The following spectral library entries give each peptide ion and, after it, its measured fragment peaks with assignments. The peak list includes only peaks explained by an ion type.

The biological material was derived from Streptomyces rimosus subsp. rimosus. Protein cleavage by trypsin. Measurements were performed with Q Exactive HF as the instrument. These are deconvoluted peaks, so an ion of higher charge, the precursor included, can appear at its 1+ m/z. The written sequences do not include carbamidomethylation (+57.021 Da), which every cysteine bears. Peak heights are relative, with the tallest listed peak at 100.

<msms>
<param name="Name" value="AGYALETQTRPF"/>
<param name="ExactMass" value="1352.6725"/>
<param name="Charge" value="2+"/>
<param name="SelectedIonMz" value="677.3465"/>
<mz>120.081 136.076 263.139 292.130 335.172 363.168 520.292 648.352 749.396 860.425 878.439 974.494 991.523 1062.559</mz>
<i>34 100 19 49 10 20 13 10 48 13 67 14 52 33</i>
<ann>"imm(F)" "imm(Y)" "y2" "b3" "a4" "b4" "y4" "y5" "y6" "y7-18" "y7" "y8-17" "y8" "y9"</ann>
</msms>
Reliability: confident, 99%

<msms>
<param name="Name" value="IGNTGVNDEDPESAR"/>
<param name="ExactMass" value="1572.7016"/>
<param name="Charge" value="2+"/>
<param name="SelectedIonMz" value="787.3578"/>
<mz>171.113 175.119 216.100 255.110 273.121 285.156 330.143 333.190 525.270 559.286 674.309 803.357 918.380 1032.423 1188.520 1289.581</mz>
<i>6 25 8 6 6 13 7 11 6 100 13 14 14 81 37 10</i>
<ann>"b2" "y1" "internal-NT" "internal-GNT-18" "internal-GNT" "b3" "internal-GNTG" "y3" "b6-17" "y5" "y6" "y7" "y8" "y9" "y11" "y12"</ann>
</msms>
Reliability: confident, 99%